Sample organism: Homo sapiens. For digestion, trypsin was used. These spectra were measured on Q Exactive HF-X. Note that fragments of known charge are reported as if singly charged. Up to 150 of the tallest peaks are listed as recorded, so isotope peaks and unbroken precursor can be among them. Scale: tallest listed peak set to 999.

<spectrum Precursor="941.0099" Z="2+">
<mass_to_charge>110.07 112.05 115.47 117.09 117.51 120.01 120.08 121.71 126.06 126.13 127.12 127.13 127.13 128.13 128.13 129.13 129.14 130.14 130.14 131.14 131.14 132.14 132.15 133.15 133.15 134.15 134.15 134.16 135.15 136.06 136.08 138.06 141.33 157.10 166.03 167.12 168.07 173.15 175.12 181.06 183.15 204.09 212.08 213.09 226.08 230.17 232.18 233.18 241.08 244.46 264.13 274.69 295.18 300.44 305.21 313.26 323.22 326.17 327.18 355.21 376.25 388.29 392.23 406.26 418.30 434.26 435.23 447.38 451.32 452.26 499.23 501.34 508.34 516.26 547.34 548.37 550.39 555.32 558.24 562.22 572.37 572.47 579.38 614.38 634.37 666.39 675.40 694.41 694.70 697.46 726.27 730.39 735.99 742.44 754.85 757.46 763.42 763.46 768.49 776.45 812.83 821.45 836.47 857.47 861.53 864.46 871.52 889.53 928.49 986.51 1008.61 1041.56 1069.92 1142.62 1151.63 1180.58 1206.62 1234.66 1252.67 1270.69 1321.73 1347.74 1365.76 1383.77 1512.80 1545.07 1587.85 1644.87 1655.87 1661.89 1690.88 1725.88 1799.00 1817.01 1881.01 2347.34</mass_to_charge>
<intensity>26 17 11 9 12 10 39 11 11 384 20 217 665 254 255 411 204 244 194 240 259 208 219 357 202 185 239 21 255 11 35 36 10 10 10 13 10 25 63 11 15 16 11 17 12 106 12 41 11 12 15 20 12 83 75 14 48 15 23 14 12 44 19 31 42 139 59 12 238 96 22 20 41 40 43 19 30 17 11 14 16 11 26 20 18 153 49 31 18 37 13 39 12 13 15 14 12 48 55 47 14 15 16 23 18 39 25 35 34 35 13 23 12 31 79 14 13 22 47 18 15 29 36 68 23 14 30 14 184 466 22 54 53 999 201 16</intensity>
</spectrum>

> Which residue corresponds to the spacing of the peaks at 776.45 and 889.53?
A gap of 113.08 fits leucine or isoleucine (L/I), residue mass 113.08.

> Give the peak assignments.
120.08 imm(F) | 126.13 reporter ion | 127.12 reporter ion | 127.13 reporter ion | 127.13 reporter ion | 128.13 reporter ion | 128.13 reporter ion | 129.13 reporter ion | 129.14 reporter ion | 130.14 reporter ion | 130.14 reporter ion | 131.14 reporter ion | 131.14 reporter ion | 132.14 reporter ion | 132.15 reporter ion | 133.15 reporter ion | 133.15 reporter ion | 134.15 reporter ion | 134.15 reporter ion | 134.16 reporter ion | 135.15 reporter ion | 175.12 y1 | 305.21 whole tag | 355.21 y3-CH4SO | 406.26 a1 | 434.26 b1 | 452.26 y4-CH4SO | 499.23 y4-NH3 | 516.26 y4 | 547.34 b2 | 666.39 y6-CH4SO | 675.40 b3 | 730.39 y6 | 776.45 b4 | 861.53 a5 | 871.52 b5-H2O | 889.53 b5 | 928.49 y8-CH4SO | 1142.62 y10-CH4SO | 1151.63 b7 | 1206.62 y10 | 1234.66 b8-H2O | 1252.67 b8 | 1270.69 y11-CH4SO | 1347.74 b9-H2O | 1365.76 b9 | 1383.77 y12-CH4SO | 1881.01 parent

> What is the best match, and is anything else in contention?
(+304.21)-ELQTIFDTLPPM(+15.99)R
How sure: 99%